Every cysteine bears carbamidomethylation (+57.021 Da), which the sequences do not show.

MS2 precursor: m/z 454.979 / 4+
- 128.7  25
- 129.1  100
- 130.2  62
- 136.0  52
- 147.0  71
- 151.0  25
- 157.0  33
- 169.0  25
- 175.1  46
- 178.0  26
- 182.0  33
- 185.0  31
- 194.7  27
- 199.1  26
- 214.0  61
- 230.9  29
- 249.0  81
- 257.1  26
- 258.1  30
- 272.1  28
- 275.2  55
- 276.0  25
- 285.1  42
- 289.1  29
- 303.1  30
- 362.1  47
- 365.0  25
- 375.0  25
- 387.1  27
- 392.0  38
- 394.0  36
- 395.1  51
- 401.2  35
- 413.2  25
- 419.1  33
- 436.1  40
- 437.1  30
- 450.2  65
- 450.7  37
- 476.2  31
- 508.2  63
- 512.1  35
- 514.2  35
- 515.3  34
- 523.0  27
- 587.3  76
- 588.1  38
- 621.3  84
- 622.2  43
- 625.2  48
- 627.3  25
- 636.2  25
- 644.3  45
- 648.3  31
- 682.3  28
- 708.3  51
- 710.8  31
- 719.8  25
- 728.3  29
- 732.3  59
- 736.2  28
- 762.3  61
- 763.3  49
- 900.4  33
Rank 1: TM[Oxidation]IGQEELHNMEIKK - high, 99%
Modified residues: oxidation on M2
Calculated mass: 1815.8859 Da
Cleavages seen: 10 of 14
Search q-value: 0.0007
Protein's organism: Trichodesmium erythraeum
Neutral mass: 1815.887 Da
Order not shown by the fragments: T1-M2, E6-L8, M11-E12
What each peak is:
| m/z | ion |
|---|---|
| 147.0 | y1 |
| 194.7 | y3(2+) |
| 230.9 | b2-H2O |
| 249.0 | b2 |
| 257.1 | y2-H2O |
| 275.2 | y2 |
| 362.1 | b3 |
| 419.1 | b4 |
| 450.2 | y7(2+) |
| 627.3 | y10-NH3(2+) or y10-H2O(2+) |
| 636.2 | y10(2+) |
| 648.3 | y5 |
| 719.8 | y12-NH3(2+) or y12-H2O(2+) |
| 728.3 | y12(2+) |
| 762.3 | y6 |

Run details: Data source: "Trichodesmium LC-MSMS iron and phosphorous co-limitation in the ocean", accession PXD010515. The biological material was derived from Trichodesmium erythraeum IMS101. Proteins were cut into peptides with trypsin. Run on Orbitrap Fusion. Low-resolution MS/MS; allow 0.5 m/z on fragment masses.